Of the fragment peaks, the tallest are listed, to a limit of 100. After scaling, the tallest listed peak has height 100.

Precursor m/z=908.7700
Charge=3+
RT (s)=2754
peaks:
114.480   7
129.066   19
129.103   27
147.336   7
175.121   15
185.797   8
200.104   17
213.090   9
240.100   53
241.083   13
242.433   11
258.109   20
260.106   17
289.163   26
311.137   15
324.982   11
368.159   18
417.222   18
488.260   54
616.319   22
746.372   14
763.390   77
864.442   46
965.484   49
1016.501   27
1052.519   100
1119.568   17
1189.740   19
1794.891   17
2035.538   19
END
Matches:
1. KMQEQQMQEQAAQLSTTFQAQNR [90%]
Mods: none; Precursor error: +4.6 ppm; Share of listed intensity explained: 66%; Measured neutral mass: 2723.288 Da; Stretches of unproven order: K1-L14
Peak assignments: y1 at 175.121, internal QA at 200.104, internal QE-H2O at 240.100, internal QE at 258.109, internal MQ at 260.106, y2 at 289.163, y3 at 417.222, y4 at 488.260, y5 at 616.319, y6 at 763.390, y7 at 864.442, y8 at 965.484, y9 at 1052.519

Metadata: The sample derives from Homo sapiens. Method used for fragmentation: HCD.